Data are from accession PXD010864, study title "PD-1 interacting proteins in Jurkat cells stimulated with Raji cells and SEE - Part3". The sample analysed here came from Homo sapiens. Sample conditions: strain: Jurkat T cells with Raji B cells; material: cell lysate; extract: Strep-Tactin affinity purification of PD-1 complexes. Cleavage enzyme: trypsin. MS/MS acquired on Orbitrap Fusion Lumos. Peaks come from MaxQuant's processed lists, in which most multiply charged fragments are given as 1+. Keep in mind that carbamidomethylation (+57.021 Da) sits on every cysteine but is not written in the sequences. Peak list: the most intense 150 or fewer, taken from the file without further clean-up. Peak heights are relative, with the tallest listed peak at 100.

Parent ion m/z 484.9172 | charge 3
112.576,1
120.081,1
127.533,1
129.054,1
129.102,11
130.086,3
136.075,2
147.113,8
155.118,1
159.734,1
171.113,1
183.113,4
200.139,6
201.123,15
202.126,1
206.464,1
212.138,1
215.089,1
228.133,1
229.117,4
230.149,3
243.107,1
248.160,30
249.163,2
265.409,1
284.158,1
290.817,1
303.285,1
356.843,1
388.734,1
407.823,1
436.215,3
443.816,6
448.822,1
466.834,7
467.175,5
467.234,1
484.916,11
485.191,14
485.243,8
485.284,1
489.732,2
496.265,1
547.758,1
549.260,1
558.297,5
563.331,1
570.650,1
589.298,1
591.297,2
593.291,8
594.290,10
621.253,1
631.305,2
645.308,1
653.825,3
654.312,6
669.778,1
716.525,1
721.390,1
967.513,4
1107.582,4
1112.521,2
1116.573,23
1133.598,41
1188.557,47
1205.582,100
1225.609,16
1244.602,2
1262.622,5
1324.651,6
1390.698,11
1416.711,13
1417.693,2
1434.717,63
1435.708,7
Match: unidentified